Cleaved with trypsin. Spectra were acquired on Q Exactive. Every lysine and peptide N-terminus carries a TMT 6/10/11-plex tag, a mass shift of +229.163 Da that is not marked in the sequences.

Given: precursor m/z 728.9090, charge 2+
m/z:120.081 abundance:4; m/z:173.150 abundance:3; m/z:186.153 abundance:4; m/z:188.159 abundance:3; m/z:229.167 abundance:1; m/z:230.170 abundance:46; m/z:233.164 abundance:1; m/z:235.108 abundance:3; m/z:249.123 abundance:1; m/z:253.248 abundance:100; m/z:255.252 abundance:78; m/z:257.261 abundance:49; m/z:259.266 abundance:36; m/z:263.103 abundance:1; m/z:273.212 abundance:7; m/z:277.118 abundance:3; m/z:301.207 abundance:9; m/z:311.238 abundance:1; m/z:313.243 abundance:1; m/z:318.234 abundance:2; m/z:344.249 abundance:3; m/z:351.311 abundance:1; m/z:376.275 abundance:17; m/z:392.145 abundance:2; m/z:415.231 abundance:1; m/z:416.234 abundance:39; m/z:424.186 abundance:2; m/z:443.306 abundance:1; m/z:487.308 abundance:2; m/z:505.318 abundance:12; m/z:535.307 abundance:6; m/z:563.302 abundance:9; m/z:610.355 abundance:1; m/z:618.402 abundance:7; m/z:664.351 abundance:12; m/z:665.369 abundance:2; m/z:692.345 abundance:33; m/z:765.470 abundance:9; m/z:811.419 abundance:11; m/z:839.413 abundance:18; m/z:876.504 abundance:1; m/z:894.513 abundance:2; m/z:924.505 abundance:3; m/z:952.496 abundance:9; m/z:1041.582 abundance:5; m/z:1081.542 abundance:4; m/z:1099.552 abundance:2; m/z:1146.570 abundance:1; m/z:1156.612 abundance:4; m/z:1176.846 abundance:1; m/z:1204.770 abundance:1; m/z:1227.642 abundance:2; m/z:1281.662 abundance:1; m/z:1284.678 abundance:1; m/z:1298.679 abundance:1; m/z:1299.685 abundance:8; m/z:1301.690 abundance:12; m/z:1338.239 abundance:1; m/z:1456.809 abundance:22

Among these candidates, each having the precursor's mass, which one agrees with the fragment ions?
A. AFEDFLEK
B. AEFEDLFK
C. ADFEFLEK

Final answer: C, ADFEFLEK. Looking at matched b and y ions, we get 10 for A, 4 for B and 14 for C.

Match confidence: 99%
Fragment matches: 120.081: imm. F, 230.170: cleaved tag, 273.212: a1, 301.207: b1, 376.275: y1, 392.145: internal DFE, 416.234: b2, 424.186: internal FEF, 487.308: y2-H2O, 505.318: y2, 535.307: a3, 563.302: b3, 618.402: y3, 664.351: a4, 692.345: b4, 765.470: y4, 811.419: a5, 839.413: b5, 876.504: y5-H2O, 894.513: y5, 924.505: a6, 952.496: b6, 1041.582: y6, 1081.542: b7, 1156.612: y7, 1456.809: precursor